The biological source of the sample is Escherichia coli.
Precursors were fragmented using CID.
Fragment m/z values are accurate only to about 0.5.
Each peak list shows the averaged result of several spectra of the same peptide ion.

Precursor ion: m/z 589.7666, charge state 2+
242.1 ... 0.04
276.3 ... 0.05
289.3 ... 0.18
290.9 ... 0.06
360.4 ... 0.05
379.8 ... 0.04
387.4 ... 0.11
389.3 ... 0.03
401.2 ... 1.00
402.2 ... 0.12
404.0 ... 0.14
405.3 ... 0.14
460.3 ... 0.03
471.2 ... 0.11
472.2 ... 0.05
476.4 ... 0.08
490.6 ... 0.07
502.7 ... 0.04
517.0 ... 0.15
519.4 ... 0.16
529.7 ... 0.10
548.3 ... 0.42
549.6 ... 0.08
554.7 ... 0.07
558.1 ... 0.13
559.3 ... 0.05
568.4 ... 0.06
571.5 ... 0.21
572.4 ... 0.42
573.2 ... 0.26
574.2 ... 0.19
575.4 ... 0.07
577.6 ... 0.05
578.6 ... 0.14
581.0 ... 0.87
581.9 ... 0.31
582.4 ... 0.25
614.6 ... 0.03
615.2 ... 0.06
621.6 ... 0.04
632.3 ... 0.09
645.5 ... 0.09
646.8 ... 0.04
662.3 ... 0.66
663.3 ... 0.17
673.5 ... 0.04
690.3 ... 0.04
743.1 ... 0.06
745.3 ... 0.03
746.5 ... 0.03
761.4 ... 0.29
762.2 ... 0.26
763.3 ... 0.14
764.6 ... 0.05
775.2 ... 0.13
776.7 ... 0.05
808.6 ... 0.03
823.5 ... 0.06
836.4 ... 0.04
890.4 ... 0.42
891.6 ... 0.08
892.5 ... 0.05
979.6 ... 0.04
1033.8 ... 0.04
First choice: C(+57.02)QDINFPER
Probability correct: 0.99
Protein match: Hydrogenase-2 operon protein HybA (hybA, P0AAJ8) | Position in protein: 57-65 | Order not fixed by the main ion series: C1-Q2, P7-R9
What each peak is: b2 at 289.3, y3 at 401.2, y3+i at 402.2, b3 at 404.0, b4 at 517.0, y4 at 548.3, parent-H2O²⁺ at 581.0, y5 at 662.3, y5+i at 663.3, b6-NH3 at 761.4, y6 at 775.2, y7 at 890.4, y7+i at 891.6